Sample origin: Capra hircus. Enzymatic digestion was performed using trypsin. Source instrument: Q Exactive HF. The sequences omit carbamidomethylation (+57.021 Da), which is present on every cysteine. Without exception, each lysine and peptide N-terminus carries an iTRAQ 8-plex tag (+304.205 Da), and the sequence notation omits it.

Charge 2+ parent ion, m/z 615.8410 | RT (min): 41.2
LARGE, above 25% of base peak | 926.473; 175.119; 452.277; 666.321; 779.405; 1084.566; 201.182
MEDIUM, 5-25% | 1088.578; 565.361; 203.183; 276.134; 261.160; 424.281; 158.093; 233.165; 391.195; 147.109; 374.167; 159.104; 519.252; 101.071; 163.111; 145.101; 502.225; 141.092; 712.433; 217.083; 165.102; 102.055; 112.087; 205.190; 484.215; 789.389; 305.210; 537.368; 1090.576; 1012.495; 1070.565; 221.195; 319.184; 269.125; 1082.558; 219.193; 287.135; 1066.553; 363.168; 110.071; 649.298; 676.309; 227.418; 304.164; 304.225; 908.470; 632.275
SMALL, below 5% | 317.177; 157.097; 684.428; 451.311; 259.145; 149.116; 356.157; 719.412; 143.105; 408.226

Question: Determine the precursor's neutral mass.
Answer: The value is 1229.667 Da, the product of (m/z − 1.00728) and 2.

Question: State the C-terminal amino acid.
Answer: Residue: arginine (R).

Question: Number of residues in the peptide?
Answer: Number of residues: 7.

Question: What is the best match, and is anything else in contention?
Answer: FIFQSER
Confidence: high, 99%
Alternatives: none close

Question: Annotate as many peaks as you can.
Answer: 101.07 (immonium Q); 102.06 (immonium E); 112.09 (immonium R-NH3); 158.09 (y1-NH3); 175.12 (y1); 287.14 (y2-NH3); 304.16 (y2); 305.21 (cleaved tag); 363.17 (FQS internal); 374.17 (y3-NH3); 391.20 (y3); 424.28 (a1); 452.28 (b1); 502.23 (y4-NH3); 519.25 (y4); 537.37 (a2); 565.36 (b2); 649.30 (y5-NH3); 666.32 (y5); 712.43 (b3); 779.41 (y6)

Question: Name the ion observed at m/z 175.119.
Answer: m/z: 175.119 | Ion: y1 | Description: the last residue (R), charge 1+